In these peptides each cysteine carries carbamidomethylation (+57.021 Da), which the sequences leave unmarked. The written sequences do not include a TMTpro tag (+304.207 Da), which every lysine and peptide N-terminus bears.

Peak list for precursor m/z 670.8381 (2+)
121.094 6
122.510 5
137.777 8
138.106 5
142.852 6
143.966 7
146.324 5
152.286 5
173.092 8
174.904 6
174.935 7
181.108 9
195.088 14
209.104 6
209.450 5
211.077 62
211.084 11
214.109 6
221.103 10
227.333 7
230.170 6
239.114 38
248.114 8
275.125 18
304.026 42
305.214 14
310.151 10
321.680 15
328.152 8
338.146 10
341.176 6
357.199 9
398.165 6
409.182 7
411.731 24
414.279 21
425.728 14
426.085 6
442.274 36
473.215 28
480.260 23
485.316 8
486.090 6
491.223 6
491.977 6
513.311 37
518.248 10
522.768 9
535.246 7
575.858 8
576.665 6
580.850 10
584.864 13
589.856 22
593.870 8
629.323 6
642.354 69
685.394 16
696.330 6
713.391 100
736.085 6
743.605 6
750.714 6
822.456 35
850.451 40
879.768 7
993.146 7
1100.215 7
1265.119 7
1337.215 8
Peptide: HAEAHHTAY
Confidence in the match: 90%
Modified residues: only the fixed ones
Chemical formula: C53[13C]7H86N16[15N]2O17
Intensity explained: 45%
Bonds covered: 5 of 8
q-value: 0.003
Neutral mass: 1339.662 Da
Specificity: one end was not made by the enzyme
Fragment matches:
whole tag: 305.214
internal HTA: 310.151
internal EAH: 338.146
b(4)^2: 357.199
internal AEAH: 409.182
a(1): 414.279
b(5)^2: 425.728
b(1): 442.274
y(4)-H2O: 473.215
a(2): 485.316
y(4): 491.223
b(2): 513.311
b(3): 642.354
a(4): 685.394
b(4): 713.391
a(5): 822.456
b(5): 850.451

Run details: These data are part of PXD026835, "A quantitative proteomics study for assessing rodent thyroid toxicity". Species: Rattus norvegicus. Conditions of this sample: strain: Wistar (RjHan:WI), male; material: liver; fraction: 1. Protein cleavage by trypsin. Fragmentation: HCD; instrument: Q Exactive HF.